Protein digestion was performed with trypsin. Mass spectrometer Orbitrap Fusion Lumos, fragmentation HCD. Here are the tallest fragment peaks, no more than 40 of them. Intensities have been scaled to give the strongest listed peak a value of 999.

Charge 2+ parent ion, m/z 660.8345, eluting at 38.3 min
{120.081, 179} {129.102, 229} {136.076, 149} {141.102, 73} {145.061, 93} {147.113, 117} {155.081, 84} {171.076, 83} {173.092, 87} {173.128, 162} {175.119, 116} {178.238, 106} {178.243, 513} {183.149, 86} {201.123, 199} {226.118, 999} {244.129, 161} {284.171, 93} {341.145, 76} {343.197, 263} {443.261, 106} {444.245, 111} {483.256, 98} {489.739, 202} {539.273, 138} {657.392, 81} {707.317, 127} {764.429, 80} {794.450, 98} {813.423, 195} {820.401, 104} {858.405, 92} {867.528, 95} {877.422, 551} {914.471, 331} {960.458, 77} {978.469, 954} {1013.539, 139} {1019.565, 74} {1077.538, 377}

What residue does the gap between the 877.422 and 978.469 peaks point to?
Subtraction gives 101.047, which matches the residue mass of threonine (T) (101.048).

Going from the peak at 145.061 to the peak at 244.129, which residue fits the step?
The spacing of 99.068 matches valine (V), whose residue mass is 99.068.

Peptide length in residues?
The peptide has 11 residues.

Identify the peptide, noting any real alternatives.
(carb)-TVVTGIEM(ox)FHK
Probability correct: 90%

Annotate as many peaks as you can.
147.11 y1
284.17 y2
707.32 y5
820.40 y6
877.42 y7
978.47 y8
489.74 y8^2
1077.54 y9
539.27 y9^2
145.06 b1
244.13 b2
343.20 b3
444.25 b4
129.10 y1-H2O
813.42 y7-CH4SO
914.47 y8-CH4SO
960.46 y8-H2O
1013.54 y9-CH4SO
226.12 b2-H2O
483.26 b5-H2O
173.13 int VT-CO
201.12 int VT
120.08 F immonium

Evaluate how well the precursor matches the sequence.
Theoretical m/z = 660.8345, thus error = +0.1 ppm.

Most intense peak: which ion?
The peak at m/z 226.118 is b2-H2O: the first 2 residues (TV), charge 1+ after loss of water.

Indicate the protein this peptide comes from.
Elongation factor Tu, mitochondrial (TUFM, P49411), residues 304 to 314.

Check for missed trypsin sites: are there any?
No missed cleavages.